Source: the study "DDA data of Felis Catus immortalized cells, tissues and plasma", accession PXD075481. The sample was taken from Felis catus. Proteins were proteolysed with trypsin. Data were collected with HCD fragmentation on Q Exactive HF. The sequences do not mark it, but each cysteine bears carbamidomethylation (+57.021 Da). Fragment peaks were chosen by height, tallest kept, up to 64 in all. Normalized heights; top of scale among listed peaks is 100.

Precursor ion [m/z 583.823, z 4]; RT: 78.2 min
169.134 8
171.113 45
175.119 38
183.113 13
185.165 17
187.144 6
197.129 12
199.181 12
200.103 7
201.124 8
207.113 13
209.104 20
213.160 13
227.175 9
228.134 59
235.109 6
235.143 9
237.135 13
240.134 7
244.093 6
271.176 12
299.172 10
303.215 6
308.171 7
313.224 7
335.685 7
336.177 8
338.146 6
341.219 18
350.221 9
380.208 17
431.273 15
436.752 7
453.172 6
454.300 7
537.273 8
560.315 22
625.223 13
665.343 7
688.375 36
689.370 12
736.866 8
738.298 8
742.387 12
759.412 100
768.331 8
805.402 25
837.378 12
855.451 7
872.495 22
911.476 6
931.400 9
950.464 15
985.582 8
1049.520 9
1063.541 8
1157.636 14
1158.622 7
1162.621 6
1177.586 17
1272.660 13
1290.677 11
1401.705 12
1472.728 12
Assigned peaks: 759.412 is y6+ | 228.134 is b3+ | 171.113 is b2+ | 175.119 is y1+ | 688.375 is y5+ | 805.402 is y14++ | 560.315 is y4+ | 872.495 is y7+ | 209.104 is internal HA | 341.219 is internal LGAV | 185.165 is internal VI-CO | 380.208 is y6++ | 431.273 is y3+ | 1157.636 is y10+ | 1272.660 is y11+ | 213.160 is internal VI | 237.135 is internal VH | 742.387 is y6-NH3+ | 1401.705 is y12+ | 1472.728 is y13+ | 271.176 is a4+ | 199.181 is internal IL-CO | 299.172 is b4+ | 227.175 is internal IL | 350.221 is internal LVH | 985.582 is y8+ | 537.273 is y14+++ | 336.177 is y5-NH3++ | 736.866 is y13++ | 335.685 is y5-H2O++ | 1158.622 is b12-NH3+ | 200.103 is internal AQ | 665.343 is b14-H2O++ | 308.171 is internal VHA | 436.752 is y7++ | 911.476 is y16++ | 453.172 is internal HAEN(deam) | 303.215 is y2+ | 338.146 is internal HAE
Putative peptide: GLGAVILVHAEN(deam)GDLIAQEQKR (fairly confident)
PTMs: deamidation on N12; Explained intensity: 74%; Backbone bonds with an ion: 17 of 21; Source protein: Amidohydrolase-related domain-containing protein (CRMP1, A0ABI7Y6J8); Residues: 304-325; Protein's organism: Felis catus; Residues the ladder does not order: G1-L2, V5-I6, L7-V8, G13-D14